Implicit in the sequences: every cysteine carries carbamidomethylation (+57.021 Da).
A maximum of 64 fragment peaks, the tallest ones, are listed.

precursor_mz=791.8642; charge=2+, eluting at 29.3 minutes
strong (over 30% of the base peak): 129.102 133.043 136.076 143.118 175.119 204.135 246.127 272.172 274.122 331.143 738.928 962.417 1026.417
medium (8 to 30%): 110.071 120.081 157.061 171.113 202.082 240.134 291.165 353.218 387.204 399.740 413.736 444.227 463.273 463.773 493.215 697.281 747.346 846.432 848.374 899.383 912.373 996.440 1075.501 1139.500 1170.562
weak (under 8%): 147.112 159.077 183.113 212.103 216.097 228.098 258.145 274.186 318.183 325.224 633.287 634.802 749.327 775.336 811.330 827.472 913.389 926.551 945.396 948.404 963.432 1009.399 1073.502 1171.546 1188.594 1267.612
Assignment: AVCLINTNGM(+15.99)SDSGK - 0.99
Modified residues: oxidation on M10
Chemical formula: C62H107N19O25S2
Explained intensity: 46%
Bonds covered: 10 of 14
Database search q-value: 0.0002
Organism: Phaeodactylum tricornutum
Observed mass: 1581.714 Da
Order taken from the database: A1-V2, G9-D12
Annotation: y1-H2O = 129.102; Imm-C(cam) = 133.043; a2 = 143.118; y1 = 147.112; b2 = 171.113; y2 = 204.135; y3 = 291.165; b3 = 331.143; int CLI = 387.204; b4 = 444.227; y7-CH4SO = 633.287; y7 = 697.281; y14-H2O++ = 747.346; y8 = 811.330; y9-CH4SO = 848.374; y9 = 912.373; y10-CH4SO = 962.417; y10 = 1026.417; y11-CH4SO = 1075.501; y11 = 1139.500

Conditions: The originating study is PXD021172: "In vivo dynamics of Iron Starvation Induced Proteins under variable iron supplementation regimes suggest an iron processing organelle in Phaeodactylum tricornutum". Source species: Phaeodactylum tricornutum. Peptides were generated by digestion with trypsin. Note that the instrument was Q Exactive Plus.